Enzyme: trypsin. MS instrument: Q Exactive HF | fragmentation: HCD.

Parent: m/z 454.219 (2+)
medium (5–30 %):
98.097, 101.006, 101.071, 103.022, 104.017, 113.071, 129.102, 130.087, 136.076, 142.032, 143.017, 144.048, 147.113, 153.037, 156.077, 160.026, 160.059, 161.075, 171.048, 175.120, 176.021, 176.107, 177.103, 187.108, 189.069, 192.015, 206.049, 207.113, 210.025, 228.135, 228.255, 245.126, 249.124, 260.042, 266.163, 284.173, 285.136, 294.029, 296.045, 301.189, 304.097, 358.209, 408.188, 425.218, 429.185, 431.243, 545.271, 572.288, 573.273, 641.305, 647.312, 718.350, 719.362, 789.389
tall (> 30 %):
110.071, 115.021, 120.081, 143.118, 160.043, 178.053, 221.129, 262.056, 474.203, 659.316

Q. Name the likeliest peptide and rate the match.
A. {"TFSFYSR": 0.95}

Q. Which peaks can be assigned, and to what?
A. 175.120 y1, 425.218 y3, 572.288 y4, 659.316 y5, 249.124 b2, 245.126 y2-NH3, 408.188 y3-NH3, 641.305 y5-H2O, 221.129 a2, 120.081 imm. F, 136.076 imm. Y

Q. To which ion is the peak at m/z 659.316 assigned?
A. It is y5 at m/z 659.316: the last 5 residues (SFYSR), charge 1+.

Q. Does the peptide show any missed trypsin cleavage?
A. There are none.

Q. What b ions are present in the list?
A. b2.

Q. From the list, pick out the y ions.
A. y1, y3, y4 and y5.